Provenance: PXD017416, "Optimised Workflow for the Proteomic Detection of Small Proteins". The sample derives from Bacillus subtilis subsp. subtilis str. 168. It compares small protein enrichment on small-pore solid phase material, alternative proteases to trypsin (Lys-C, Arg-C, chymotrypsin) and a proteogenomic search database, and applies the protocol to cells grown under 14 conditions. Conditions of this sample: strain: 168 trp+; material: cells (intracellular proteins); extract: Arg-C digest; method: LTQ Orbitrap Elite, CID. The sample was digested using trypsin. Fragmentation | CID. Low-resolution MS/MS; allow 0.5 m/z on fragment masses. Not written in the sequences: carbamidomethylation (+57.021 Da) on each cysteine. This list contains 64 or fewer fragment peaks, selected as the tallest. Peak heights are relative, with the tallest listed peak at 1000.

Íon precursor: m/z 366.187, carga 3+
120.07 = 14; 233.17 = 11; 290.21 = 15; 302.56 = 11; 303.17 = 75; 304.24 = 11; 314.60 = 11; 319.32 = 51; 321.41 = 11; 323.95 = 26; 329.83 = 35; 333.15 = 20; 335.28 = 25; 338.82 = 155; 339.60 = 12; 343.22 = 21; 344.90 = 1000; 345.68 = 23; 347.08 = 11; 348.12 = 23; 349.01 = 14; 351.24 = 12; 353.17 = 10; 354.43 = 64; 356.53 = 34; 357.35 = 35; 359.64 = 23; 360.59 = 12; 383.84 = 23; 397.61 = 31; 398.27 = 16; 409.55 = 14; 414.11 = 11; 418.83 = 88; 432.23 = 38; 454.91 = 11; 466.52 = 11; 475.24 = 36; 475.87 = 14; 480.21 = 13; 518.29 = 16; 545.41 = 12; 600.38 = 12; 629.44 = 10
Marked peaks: 303.17 (y2 +QR), 432.23 (y3 +E), 418.83 (y6++ +KEF), 475.24 (y7++ +L), 397.61 (b6++)
Peptide call: M(+15.99)LKEFEQR (99%)
Modifications: oxidation on M1
Calculated mass: 1095.5383 Da
Explained intensity: 13%
Bond coverage: 4 of 7
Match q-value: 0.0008
From protein: Trigger factor (tig, P80698)
Organism: Bacillus subtilis
Order not shown by the fragments: K3-F5, Q7-R8